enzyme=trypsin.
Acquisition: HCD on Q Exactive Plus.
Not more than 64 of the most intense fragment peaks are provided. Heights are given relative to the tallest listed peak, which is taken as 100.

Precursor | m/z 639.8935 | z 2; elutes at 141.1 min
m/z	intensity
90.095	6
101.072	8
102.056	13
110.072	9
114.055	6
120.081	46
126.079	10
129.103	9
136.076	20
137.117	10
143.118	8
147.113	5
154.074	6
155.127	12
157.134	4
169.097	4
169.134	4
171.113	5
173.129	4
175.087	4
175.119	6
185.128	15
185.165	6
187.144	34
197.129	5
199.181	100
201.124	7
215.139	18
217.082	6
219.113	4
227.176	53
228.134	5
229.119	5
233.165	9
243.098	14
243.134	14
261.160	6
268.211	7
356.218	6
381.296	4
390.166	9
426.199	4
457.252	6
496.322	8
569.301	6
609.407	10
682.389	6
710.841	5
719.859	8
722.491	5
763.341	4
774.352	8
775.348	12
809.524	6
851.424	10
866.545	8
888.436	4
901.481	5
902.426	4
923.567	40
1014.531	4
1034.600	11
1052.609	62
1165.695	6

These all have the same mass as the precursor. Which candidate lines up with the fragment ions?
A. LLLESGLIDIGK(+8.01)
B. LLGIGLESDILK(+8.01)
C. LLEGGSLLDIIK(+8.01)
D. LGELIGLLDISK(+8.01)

Final answer: C, LLEGGSLLDIIK(+8.01).

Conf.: 99%
Peak labels: 199.181 a2, 1052.609 y10, 227.176 b2, 923.567 y9, 215.139 int LE-CO, 243.134 int LE, 102.056 immonium E, 155.127 y1, 1034.600 y10-H2O, 137.117 y1-H2O, 609.407 y5, 496.322 y4, 866.545 y8, 201.124 int SL, 268.211 y2, 356.218 b3, 1165.695 y11, 809.524 y7, 722.491 y6, 229.119 int LD, 381.296 y3, 173.129 int SL-CO